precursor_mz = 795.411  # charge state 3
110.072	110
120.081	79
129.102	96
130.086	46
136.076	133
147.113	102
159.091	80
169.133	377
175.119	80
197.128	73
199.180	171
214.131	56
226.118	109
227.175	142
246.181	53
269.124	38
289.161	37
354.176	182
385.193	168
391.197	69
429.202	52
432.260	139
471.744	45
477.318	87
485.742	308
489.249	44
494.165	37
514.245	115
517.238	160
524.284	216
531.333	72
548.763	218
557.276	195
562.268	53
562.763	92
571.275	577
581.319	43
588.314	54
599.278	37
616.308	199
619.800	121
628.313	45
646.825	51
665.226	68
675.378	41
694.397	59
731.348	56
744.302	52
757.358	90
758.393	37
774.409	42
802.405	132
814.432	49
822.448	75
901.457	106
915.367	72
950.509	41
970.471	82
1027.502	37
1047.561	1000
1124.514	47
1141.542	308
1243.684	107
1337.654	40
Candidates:
- LLLHC(triox)EGRGNPVPQQYVWVK, probability 0.90
Theoretical neutral mass: 2383.2107 Da | Explained intensity: 79% | Backbone bonds with an ion: 16 of 19 | Species: Mus musculus | Neutral mass: 2383.211 Da | Order not shown by the fragments: L3-H4, G7-R8
Ions assigned:
m/z 147.113: y1
m/z 246.181: y2
m/z 432.260: y3
m/z 531.333: y4
m/z 694.397: y5
m/z 822.448: y6
m/z 950.509: y7
m/z 1047.561: y8
m/z 524.284: y8^2
m/z 1243.684: y10
m/z 814.432: y14^2
m/z 227.175: b2
m/z 477.318: b4
m/z 628.313: b5
m/z 757.358: b6
m/z 970.471: b8
m/z 485.742: b8^2
m/z 1027.502: b9
m/z 1141.542: b10
m/z 571.275: b10^2
m/z 619.800: b11^2
m/z 1337.654: b12
m/z 129.102: y1-H2O
m/z 130.086: y1-NH3
m/z 1124.514: b10-NH3
m/z 562.268: b10-H2O^2
m/z 562.763: b10-NH3^2
m/z 199.180: a2
m/z 169.133: PV-CO internal
m/z 197.128: PV internal
m/z 214.131: GR internal
m/z 226.118: PQ internal
m/z 269.124: GNP internal
m/z 354.176: PQQ internal
m/z 385.193: GRGN internal
m/z 391.197: QYV internal
m/z 494.165: C(triox)EGR internal
m/z 517.238: PQQY internal
m/z 616.308: PQQYV internal
m/z 110.072: imm H
m/z 136.076: imm Y
m/z 159.091: imm W

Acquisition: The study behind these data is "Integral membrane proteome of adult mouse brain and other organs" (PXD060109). Sample species: Mus musculus. Conditions of this sample: genotype: wild type; material: forebrain; extract: integral membrane fraction (carbonate-extracted); time: adult. Protein cleavage by trypsin.